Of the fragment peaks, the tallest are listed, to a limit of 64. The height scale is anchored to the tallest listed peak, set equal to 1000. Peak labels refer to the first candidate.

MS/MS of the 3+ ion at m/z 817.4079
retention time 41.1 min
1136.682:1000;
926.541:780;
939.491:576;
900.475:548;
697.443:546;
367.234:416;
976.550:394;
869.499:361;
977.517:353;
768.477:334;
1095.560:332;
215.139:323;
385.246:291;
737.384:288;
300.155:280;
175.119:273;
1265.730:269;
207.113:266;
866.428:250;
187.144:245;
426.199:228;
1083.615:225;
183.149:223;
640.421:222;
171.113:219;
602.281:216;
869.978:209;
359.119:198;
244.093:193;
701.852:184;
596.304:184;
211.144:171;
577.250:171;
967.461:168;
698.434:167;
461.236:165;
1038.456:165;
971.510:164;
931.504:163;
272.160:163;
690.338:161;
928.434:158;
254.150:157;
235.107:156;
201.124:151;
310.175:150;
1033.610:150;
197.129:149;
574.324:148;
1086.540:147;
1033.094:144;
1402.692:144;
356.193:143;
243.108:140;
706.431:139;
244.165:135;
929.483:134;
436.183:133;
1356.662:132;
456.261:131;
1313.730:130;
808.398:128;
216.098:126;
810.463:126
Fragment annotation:
b2: 171.113
y2-NH3: 201.124
a3: 272.160
b3: 300.155
y4: 461.236
y5: 574.324
y6: 737.384
b7: 810.463
y7: 866.428
Rank 1: IGEIFIHLSSEETQEYLENAK (0.90)
Mods: none
Elemental formula: C109H168N26O38
Error: +0.2 ppm
Share of listed intensity explained: 12%
Bond coverage: 7 of 20
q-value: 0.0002
Precursor neutral mass: 2449.202 Da

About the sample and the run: Organism of origin: Pocillopora acuta. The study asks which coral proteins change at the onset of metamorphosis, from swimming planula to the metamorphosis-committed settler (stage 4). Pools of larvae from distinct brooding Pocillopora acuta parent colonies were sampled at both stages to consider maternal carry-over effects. Sample details: material: whole larvae (pool of 10); time: stage 4 settler. Protein digestion was performed with trypsin. For these measurements the instrument was Q Exactive HF and fragmentation was done by HCD.